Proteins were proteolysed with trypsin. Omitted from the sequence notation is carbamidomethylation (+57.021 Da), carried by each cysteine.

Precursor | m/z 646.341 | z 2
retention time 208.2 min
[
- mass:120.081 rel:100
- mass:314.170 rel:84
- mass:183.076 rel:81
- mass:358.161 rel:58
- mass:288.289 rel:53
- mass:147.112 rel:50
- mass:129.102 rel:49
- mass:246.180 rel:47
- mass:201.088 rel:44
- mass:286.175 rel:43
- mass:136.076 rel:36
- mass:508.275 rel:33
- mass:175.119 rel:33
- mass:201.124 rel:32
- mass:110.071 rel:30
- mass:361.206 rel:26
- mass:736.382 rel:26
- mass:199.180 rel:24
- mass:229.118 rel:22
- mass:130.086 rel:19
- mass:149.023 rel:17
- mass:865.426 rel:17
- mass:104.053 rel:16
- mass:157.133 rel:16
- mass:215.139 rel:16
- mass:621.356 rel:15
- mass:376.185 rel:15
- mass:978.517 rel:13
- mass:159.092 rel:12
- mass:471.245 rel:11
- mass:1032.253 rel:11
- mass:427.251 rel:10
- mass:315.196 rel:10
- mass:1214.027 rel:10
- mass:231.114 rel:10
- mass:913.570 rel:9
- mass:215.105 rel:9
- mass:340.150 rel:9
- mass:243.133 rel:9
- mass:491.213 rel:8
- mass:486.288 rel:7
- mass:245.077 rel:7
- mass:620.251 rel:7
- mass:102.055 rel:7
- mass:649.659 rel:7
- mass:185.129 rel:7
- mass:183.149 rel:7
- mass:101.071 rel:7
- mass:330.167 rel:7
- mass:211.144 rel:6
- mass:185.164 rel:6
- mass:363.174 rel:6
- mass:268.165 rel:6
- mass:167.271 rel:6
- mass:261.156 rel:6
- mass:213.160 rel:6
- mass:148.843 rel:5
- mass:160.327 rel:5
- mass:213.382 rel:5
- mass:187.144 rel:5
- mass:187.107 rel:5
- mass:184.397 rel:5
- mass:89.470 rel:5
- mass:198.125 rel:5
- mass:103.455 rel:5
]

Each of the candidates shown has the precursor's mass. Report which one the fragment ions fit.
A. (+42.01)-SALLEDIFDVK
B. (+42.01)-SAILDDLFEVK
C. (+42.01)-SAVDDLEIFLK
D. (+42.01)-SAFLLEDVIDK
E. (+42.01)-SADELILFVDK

Choice A, (+42.01)-SALLEDIFDVK. Per candidate, the matched b and y ions number 11 for A, 7 for B, 2 for C, 2 for D and 5 for E.

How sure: almost certain
Fragment ions:
imm. F	120.081
b3	314.170
b2-H2O	183.076
LED internal	358.161
y1	147.112
y1-H2O	129.102
y2	246.180
b2	201.088
a3	286.175
y4	508.275
DI-CO internal	201.124
y3	361.206
y6	736.382
DI internal	229.118
y1-NH3	130.086
y7	865.426
AL-CO internal	157.133
LE-CO internal	215.139
y5	621.356
DIF internal	376.185
y8	978.517
LLED internal	471.245
b4	427.251
LED-H2O internal	340.150
LE internal	243.133
DIFD internal	491.213
ED internal	245.077
a1	102.055
AL internal	185.129